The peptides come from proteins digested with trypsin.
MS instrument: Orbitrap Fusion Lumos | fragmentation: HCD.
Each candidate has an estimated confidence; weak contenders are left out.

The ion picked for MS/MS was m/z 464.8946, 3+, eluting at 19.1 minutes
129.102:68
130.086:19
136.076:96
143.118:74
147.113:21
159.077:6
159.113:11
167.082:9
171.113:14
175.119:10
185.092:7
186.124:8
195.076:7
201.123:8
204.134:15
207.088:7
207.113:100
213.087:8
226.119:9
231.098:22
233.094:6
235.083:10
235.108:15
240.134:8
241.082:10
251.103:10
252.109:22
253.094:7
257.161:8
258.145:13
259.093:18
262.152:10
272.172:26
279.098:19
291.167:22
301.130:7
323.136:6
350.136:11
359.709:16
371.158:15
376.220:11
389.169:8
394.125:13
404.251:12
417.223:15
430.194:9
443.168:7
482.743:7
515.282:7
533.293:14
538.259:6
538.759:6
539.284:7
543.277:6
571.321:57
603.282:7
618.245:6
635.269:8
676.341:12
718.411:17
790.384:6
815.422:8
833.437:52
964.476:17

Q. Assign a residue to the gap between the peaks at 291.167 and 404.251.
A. A difference of 113.084 is observed; it matches leucine or isoleucine (L/I), residue mass 113.084.

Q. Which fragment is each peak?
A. 129.102 is y1-H2O; 130.086 is y1-NH3; 143.118 is a2; 147.113 is y1; 171.113 is b2; 186.124 is y2-H2O; 204.134 is y2; 258.145 is y5-H2O^2; 291.167 is y3; 359.709 is y7^2; 404.251 is y4; 417.223 is y8^2; 430.194 is internal N[+0.9840]GKE; 482.743 is y9^2; 515.282 is y5-H2O; 533.293 is y5; 538.259 is y10-H2O^2; 538.759 is y10-H2O^2 M+1; 718.411 is y7; 815.422 is y8-H2O; 833.437 is y8; 964.476 is y9

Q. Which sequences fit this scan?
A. AVEEMN[+0.9840]GKEISGK
Match confidence: 99%

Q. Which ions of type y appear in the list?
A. y1, y2, y3, y4, y5, y7, y8 and y9.

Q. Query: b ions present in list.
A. b2.

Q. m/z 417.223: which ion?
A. What appears at m/z 417.223 is y8^2, namely the last 8 residues (NGKEISGK), charge 2+.